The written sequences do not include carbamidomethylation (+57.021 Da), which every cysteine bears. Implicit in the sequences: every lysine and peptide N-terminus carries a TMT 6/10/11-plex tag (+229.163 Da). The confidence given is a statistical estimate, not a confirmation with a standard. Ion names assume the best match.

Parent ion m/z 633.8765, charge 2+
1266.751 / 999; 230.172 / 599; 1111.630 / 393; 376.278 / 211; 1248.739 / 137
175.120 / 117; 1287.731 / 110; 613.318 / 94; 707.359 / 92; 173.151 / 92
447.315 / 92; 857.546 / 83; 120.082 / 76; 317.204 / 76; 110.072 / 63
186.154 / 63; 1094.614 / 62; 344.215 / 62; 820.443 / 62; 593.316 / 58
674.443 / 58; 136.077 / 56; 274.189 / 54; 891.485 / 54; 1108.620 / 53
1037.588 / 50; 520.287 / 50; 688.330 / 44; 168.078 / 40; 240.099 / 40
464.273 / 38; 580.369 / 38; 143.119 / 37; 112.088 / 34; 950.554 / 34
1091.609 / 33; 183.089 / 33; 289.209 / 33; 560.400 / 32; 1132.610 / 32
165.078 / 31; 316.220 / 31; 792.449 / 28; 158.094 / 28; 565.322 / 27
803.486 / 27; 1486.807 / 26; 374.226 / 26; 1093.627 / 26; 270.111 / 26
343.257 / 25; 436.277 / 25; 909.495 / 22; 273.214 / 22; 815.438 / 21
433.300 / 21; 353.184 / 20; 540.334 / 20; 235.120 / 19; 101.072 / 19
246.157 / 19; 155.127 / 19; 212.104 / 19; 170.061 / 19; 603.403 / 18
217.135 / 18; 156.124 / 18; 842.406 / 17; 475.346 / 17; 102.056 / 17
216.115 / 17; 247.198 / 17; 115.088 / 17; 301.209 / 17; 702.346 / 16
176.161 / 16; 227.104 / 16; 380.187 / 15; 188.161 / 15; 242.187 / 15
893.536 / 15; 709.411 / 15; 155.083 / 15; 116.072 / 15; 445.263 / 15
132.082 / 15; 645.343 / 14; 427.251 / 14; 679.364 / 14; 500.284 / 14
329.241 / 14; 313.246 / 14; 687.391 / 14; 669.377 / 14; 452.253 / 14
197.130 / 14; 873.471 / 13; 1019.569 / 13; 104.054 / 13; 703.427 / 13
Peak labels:
376.278 y1
447.315 y2
560.400 y3
674.443 y4
803.486 y5
950.554 y6
317.204 b1
464.273 b2
593.316 b3
707.359 b4
820.443 b5
891.485 b6
873.471 b6-H2O
289.209 a1
436.277 a2
565.322 a3
679.364 a4
792.449 a5
1266.751 parent
102.056 imm. E
120.082 imm. F
230.172 cleaved tag
Possible peptides:
1. SFENLAK (secure)
Modified residues: only the fixed ones
Elemental formula: C52[13C]8H97N11[15N]2O16
Calculated monoisotopic mass: 1265.7385 Da
Precursor mass error: -0.1 ppm
Intensity explained: 48%
Neutral mass: 1265.738 Da
Order taken from the database: none

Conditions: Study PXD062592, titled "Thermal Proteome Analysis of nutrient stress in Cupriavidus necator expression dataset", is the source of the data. The sample under study is from Cupriavidus necator H16. Recorded for this sample: strain: H16; material: cells. enzyme=trypsin. Recorded on Q Exactive. Peaks come from MaxQuant's processed lists, in which most multiply charged fragments are given as 1+.